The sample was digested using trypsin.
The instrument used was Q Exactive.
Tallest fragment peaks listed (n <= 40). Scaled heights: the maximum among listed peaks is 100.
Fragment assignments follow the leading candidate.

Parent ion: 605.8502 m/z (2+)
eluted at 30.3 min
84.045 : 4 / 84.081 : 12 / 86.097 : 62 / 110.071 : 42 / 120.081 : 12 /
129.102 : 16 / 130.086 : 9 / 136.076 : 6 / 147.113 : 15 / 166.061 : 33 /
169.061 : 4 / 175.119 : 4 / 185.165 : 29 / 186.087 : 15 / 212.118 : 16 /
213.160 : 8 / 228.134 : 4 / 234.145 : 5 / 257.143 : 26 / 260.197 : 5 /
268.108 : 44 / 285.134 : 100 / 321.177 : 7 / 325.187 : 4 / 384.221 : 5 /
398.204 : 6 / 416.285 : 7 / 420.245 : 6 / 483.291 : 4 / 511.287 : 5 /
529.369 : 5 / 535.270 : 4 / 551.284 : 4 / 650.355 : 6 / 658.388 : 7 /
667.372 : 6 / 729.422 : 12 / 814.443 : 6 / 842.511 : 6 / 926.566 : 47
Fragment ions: immonium K-NH3 (84.081) | immonium L/I (86.097) | immonium H (110.071) | immonium F (120.081) | y1-H2O+ (129.102) | y1-NH3+ (130.086) | y1+ (147.113) | internal VL-CO (185.165) | internal VL (213.160) | internal NL (228.134) | y2+ (260.197) | b2+ (285.134) | internal VNLG (384.221) | internal PSVN (398.204) | y4+ (416.285) | internal PSVNL (511.287) | y5+ (529.369) | y9+ (926.566)
Best match: FHPSVNLGVLK
Certainty: confident, 99%
PTMs: none | Molecular formula: C57H91N15O14 | Monoisotopic mass: 1209.6870 Da | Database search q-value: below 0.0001 | Residues the ladder does not order: F1-H2, P3-N6, G8-V9